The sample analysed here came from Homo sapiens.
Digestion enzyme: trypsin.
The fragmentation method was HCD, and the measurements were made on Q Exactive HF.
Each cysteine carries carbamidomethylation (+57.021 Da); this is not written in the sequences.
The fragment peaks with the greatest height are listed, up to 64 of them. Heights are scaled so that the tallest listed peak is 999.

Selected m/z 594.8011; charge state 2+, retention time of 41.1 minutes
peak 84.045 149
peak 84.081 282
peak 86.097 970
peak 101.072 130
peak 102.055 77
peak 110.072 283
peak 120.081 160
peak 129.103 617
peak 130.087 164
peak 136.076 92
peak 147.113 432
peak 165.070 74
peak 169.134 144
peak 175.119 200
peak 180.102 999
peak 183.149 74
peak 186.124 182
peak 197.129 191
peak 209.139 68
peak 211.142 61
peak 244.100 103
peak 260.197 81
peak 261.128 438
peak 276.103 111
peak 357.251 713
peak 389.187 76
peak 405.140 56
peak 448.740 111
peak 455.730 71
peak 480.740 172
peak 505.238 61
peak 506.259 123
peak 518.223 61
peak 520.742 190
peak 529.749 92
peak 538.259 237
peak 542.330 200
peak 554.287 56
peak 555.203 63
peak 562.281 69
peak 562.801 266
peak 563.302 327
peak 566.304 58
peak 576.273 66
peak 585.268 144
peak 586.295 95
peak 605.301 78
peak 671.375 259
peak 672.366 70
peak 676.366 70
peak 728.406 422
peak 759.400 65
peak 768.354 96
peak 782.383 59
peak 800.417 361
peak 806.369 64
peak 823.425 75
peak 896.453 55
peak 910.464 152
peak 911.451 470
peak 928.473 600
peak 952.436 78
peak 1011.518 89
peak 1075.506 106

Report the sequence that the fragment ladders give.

The precursor, m/z 594.8011 with charge state 2+, has neutral mass 1187.588 Da.

y fragments, read from the C-terminus, starting with one water and one proton (19.018):
y1 147.113: +128.095 = K
y2 260.197: +113.084 = L/I
y3 357.251: +97.054 = P
y5 542.330: +185.079 = a gap consistent with A + N, or G + Q
y6 671.375: +129.045 = E
y7 800.417: +129.042 = E
y8 928.473: +128.056 = Q
y9 1075.506: +147.033 = M(+15.99)
MH+ - last y ion: 113.09 = L/I

b-ion ladder, read starting at the N-terminus, from a single proton (1.007):
b2 261.128: +260.121 = a gap consistent with L/I + M(+15.99), or P + Y
b3 389.187: +128.059 = Q
b4 518.223: +129.036 = E

The steps fix LM[Oxidation]QEE[gap 185.079]PLK, where a mass stands for residues that they leave open. Any L could be I.

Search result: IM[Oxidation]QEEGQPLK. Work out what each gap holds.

185.079 Da is GQ, whose residues add up to 185.080.
Total: 1187.586 Da calculated, 1187.588 Da from the precursor.

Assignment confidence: 99%
Marked peaks: imm. E-H2O 84.045; imm. K-NH3 84.081; imm. L/I 86.097; imm. Q 101.072; imm. E 102.055; y(1)-H2O 129.103; y(1)-NH3 130.087; y(1) 147.113; PL-CO internal 183.149; b(2)-CH4SO 197.129; PL internal 211.142; y(2) 260.197; b(2) 261.128; M[Oxidation]Q internal 276.103; y(3) 357.251; b(3) 389.187; y(8)-H2O^2 455.730; y(9)-CH4SO^2 506.259; b(4) 518.223; y(9)-NH3^2 529.749; y(9)^2 538.259; y(5) 542.330; parent-CH4SO^2 562.801; parent-CH4SO^2 iso1 563.302; y(6) 671.375; b(7)-CH4SO 768.354; y(7) 800.417; y(8)-H2O 910.464; y(8)-NH3 911.451; y(8) 928.473; y(9)-CH4SO 1011.518; y(9) 1075.506